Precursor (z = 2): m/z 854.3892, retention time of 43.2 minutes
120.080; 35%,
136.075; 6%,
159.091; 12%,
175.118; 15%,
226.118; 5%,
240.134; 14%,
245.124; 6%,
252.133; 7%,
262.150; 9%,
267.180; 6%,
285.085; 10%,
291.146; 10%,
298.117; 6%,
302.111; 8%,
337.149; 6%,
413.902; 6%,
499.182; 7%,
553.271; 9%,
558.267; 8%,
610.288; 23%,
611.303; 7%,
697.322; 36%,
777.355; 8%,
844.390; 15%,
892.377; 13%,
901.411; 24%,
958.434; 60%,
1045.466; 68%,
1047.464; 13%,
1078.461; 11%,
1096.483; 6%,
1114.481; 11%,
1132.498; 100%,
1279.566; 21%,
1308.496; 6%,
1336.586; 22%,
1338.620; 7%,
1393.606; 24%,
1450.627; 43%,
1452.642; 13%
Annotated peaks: 1132.498 = y12; 1045.466 = y11; 958.434 = y10; 1450.627 = y16; 697.322 = y7; 120.080 = imm F; 1393.606 = y15; 901.411 = y9; 610.288 = y6; 1336.586 = y14; 1279.566 = y13; 844.390 = y8; 175.118 = y1; 240.134 = b3-H2O; 1114.481 = y12-H2O; 262.150 = y2; 553.271 = y5; 558.267 = b7-H2O; 245.124 = y2-NH3
Peptide matches:
1. GSIGGGFSSGGFSGGSFSR	50%
2. GSLGGGFSSGGFSGGSFSR	50%

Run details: Sample source (organism): Canis lupus familiaris. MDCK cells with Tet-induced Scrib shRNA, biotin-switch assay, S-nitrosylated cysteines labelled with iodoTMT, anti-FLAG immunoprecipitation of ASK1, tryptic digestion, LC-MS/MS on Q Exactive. Recorded for this sample: strain: MDCK; material: cells; genotype: FLAG-tagged ASK1 stable expression with tetracycline-inducible Scrib shRNA; extract: biotin switch, anti-FLAG immunoprecipitation of ASK1, trypsin digest. The peptides result from digestion with trypsin. Spectra were acquired on Q Exactive.